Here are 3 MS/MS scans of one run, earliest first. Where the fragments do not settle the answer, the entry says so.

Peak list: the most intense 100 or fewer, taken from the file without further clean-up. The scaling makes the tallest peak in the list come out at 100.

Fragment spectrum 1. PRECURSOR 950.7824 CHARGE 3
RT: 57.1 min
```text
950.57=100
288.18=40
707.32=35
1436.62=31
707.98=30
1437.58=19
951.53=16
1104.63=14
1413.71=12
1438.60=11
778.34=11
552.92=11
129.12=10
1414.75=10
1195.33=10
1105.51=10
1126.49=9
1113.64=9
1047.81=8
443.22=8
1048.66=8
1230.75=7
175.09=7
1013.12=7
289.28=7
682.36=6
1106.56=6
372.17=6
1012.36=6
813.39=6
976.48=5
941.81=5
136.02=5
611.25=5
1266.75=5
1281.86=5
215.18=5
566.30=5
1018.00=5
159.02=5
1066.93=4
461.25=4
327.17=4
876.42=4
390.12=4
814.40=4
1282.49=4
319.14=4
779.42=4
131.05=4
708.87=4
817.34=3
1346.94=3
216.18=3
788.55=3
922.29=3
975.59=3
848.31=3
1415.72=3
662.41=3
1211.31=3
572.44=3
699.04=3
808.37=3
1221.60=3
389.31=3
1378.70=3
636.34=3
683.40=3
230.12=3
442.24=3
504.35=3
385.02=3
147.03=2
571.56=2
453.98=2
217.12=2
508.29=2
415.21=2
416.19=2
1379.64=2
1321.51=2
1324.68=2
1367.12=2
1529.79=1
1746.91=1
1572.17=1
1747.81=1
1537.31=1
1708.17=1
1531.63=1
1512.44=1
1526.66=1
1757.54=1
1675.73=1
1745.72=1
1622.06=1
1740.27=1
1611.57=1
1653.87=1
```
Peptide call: SAGCAAYMAPERIDPPDPTKPDYDIR with an M+1 precursor
Certainty: 90%
Alternative assignments: nothing close
From protein: Dual specificity mitogen-activated protein kinase kinase 7 (MAP2K7, O14733)
Peak labels: 131.05: a(2); 136.02: imm Y; 159.02: b(2); 175.09: y(1); 288.18: y(2); 319.14: b(4); 372.17: b(5)-H2O; 390.12: b(5); 443.22: b(6)-H2O; 461.25: b(6); 552.92: y(9)++; 566.30: y(4); 699.04: y(18)+++; 707.32: y(12)++; 778.34: y(6); 779.42: y(6) iso1; 808.37: b(9)-H2O; 922.29: b(18)++; 1012.36: y(17)++; 1104.63: y(9); 1105.51: y(9) iso1; 1113.64: y(19)++; 1195.33: y(20)++; 1221.60: y(21)-H2O++; 1230.75: y(21)++; 1281.86: b(24)++; 1321.51: b(13); 1413.71: y(12); 1414.75: y(12) iso1; 1436.62: b(14); 1437.58: b(14) iso1; 1745.72: b(17)

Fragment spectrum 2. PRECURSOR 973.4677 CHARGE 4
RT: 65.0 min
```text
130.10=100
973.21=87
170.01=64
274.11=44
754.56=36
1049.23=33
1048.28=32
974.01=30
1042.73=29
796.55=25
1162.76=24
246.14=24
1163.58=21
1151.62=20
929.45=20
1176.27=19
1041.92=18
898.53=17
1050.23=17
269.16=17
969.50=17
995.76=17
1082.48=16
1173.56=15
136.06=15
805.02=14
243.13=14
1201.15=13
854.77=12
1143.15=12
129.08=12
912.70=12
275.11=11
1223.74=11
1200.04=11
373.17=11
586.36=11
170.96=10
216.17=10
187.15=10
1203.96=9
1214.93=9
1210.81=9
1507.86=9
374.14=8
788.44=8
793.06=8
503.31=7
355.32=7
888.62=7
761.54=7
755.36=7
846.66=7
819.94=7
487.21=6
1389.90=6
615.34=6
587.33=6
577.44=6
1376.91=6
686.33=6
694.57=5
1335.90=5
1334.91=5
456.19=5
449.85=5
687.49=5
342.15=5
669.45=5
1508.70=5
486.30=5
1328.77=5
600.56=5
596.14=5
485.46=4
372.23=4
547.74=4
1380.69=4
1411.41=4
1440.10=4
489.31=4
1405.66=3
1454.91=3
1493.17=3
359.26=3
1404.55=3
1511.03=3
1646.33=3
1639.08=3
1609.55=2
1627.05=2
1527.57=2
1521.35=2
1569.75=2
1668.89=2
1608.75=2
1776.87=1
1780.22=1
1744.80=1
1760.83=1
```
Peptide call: SWVNQM[+31.9898]ESQTGEASKLPYDVTPEQALAHEEVKTR
Certainty: 75%
Alternative assignments: another sequence or form (prob. 25%)
Peak labels: 136.06: imm Y; 187.15: b(3)++; 246.14: a(2); 274.11: b(2); 373.17: b(3); 449.85: y(7)++; 486.30: y(4)-NH3; 487.21: b(4); 503.31: y(4); 577.44: y(10)++; 754.56: y(13)++; 761.54: y(6); 805.02: y(14)++; 854.77: y(15)++; 898.53: y(7); 969.50: y(8); 995.76: y(27)+++; 1041.92: y(18)++; 1082.48: y(9); 1162.76: y(20)++; 1173.56: y(31)+++; 1334.91: y(24)++; 1507.86: y(13); 1508.70: y(13) iso1; 1608.75: y(14); 1639.08: y(29)++

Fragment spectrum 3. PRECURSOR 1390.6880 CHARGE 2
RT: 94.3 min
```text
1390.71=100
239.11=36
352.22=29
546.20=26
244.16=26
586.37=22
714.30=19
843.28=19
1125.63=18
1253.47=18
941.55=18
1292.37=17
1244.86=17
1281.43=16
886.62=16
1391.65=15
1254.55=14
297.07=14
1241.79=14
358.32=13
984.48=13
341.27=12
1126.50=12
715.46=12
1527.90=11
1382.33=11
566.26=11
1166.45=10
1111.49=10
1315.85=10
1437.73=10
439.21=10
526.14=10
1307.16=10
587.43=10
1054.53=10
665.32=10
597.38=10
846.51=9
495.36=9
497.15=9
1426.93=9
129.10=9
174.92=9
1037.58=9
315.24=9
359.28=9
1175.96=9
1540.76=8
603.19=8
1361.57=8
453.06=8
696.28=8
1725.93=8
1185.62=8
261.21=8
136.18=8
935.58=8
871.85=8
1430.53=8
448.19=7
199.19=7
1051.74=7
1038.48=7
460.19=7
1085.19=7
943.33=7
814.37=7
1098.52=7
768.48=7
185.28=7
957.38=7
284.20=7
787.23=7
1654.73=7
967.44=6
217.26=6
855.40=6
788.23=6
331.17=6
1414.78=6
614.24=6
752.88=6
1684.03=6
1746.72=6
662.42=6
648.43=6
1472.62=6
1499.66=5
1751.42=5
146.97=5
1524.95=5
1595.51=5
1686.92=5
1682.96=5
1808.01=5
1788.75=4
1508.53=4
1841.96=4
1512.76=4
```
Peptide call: THISSQNSELSSAALQALGFCLYNPK with an M+1 precursor
Certainty: 85%
Alternative assignments: another sequence or form (prob. 15%)
From protein: Telomere-associated protein RIF1 (RIF1, Q5UIP0)
Peak labels: 129.10: y(1)-H2O; 136.18: imm Y; 239.11: b(2); 244.16: y(2); 352.22: b(3); 358.32: y(3); 439.21: b(4); 768.48: b(7); 855.40: b(8); 941.55: y(8); 967.44: b(9)-NH3; 984.48: b(9); 1037.58: y(9)-NH3; 1038.48: y(9)-NH3 iso1; 1054.53: y(9); 1125.63: y(10); 1126.50: y(10) iso1; 1253.47: b(12)-H2O or y(11); 1437.73: y(13); 1654.73: b(16); 1682.96: y(16); 1684.03: y(16) iso1; 1725.93: b(17)

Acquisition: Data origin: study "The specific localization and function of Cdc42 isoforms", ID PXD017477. The sample was prepared from Homo sapiens. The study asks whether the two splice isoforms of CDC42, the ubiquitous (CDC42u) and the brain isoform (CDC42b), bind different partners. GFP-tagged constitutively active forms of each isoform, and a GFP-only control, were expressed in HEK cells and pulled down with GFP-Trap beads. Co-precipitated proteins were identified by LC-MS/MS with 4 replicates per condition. Digestion of the proteins employed trypsin. The peptide ions were fragmented by HCD; the mass spectrometer was Orbitrap Fusion. Fragment tolerance: 0.5 m/z.